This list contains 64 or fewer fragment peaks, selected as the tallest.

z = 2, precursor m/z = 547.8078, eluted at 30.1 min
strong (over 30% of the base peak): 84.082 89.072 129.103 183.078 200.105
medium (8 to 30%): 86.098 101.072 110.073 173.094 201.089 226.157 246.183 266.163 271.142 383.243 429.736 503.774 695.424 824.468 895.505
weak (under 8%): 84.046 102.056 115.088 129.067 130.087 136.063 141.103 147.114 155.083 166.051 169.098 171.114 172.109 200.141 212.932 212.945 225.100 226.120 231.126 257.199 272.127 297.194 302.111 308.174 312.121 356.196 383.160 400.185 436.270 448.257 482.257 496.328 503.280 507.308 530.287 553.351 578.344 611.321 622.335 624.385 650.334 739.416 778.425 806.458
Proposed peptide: AQAEAAGLHKV (confidence 99%)
Modifications: none
Chemical formula: C47H79N15O15
Theoretical neutral mass: 1093.5880 Da
Matched intensity: 51%
Cleavages seen: 8 of 10
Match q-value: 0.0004
Protein match: DNA topoisomerase 2-beta (TOP2B, Q02880)
Protein positions: 999-1009
Organism: Homo sapiens
Observed mass: 1093.601 Da
Matched peaks: 84.046 (immonium E-H2O) | 84.082 (immonium K-NH3) | 86.098 (immonium L/I) | 101.072 (immonium Q) | 102.056 (immonium E) | 110.073 (immonium H) | 172.109 (a2) | 183.078 (b2-NH3) | 200.105 (b2) | 246.183 (y2) | 271.142 (b3) | 272.127 (internal-AEA) | 308.174 (internal-GLH) | 383.160 (b4-NH3) | 383.243 (y3) | 400.185 (b4) | 436.270 (internal-GLHK) | 448.257 (y9^2) | 496.328 (y4) | 503.280 (y10-H2O^2) | 503.774 (y10-NH3^2) | 553.351 (y5) | 624.385 (y6) | 695.424 (y7) | 806.458 (y8-H2O) | 824.468 (y8) | 895.505 (y9)

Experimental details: This sample is of Homo sapiens origin. Experimental condition: strain: HAP1; material: cultured cells; extract: HLA class I immunopeptides (W6/32 immunoprecipitation). The peptides were measured without protease digestion. Acquired on Q Exactive HF with HCD.